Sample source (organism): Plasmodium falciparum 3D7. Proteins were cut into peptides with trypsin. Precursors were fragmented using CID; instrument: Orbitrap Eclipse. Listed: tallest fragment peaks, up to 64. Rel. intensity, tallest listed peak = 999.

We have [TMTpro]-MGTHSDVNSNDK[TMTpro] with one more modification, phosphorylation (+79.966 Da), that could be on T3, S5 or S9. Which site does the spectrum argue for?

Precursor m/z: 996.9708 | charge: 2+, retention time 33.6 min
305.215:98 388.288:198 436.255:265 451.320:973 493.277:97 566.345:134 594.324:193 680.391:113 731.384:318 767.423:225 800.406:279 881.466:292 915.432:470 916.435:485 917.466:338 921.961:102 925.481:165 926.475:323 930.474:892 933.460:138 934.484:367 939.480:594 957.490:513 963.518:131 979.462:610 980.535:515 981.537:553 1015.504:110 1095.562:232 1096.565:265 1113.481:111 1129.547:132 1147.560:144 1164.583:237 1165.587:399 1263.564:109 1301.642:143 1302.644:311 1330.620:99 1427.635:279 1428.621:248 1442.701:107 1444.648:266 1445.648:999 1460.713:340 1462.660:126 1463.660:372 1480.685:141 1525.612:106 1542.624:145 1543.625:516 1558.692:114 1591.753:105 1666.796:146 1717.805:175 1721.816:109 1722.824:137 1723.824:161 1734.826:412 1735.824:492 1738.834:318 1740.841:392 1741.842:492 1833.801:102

The site that agrees with b3 at 594.324 and b4 at 731.384 is S5 and not T3. The observation of y5 at 881.466, y6 at 980.535 and y7 at 1095.562 is consistent with S5 and inconsistent with S9. The location is S5: [TMTpro]-MGTHS[Phospho]DVNSNDK[TMTpro].

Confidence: firm
Explained peaks:
| m/z | ion |
|---|---|
| 451.320 | y1 |
| 566.345 | y2 |
| 680.391 | y3 |
| 767.423 | y4 |
| 881.466 | y5 |
| 980.535 | y6 |
| 1095.562 | y7 |
| 436.255 | b1 |
| 493.277 | b2 |
| 594.324 | b3 |
| 731.384 | b4 |
| 1542.624 | b11 |
| 1164.583 | y8-H3PO4 |
| 1301.642 | y9-H3PO4 |
| 800.406 | b5-H3PO4 |
| 915.432 | b6-H3PO4 |
| 1444.648 | b11-H3PO4 |
| 305.215 | whole tag |
| 916.435 | b6-H3PO4 iso1 |
| 981.537 | y6 iso1 |
| 1096.565 | y7 iso1 |